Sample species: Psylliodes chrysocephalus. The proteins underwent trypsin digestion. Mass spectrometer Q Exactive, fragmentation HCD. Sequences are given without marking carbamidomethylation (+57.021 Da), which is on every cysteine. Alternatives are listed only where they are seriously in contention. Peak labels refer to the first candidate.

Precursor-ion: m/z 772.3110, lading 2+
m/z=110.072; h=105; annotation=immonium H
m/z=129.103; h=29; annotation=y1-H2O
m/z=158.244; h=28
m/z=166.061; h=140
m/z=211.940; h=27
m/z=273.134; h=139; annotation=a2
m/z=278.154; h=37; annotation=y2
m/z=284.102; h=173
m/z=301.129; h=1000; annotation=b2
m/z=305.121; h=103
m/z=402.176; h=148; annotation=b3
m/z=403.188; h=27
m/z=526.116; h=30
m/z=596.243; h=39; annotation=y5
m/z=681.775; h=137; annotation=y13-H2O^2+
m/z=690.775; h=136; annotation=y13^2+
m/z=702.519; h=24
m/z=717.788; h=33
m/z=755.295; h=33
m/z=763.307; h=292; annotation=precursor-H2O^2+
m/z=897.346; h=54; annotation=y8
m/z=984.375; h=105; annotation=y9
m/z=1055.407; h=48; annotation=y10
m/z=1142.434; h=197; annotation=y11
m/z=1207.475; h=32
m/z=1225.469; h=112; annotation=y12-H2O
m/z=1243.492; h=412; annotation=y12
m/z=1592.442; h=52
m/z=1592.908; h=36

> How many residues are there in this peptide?
The peptide is 14 residues long.

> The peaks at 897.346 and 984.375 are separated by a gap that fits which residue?
A gap of 87.029 fits serine (S), residue mass 87.032.

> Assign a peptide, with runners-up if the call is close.
YHTSASGDEACSMK
Certainty: very high

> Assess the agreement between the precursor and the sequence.
The theoretical m/z is 772.3112, which gives an error of -0.3 ppm.

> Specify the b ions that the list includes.
b2 and b3.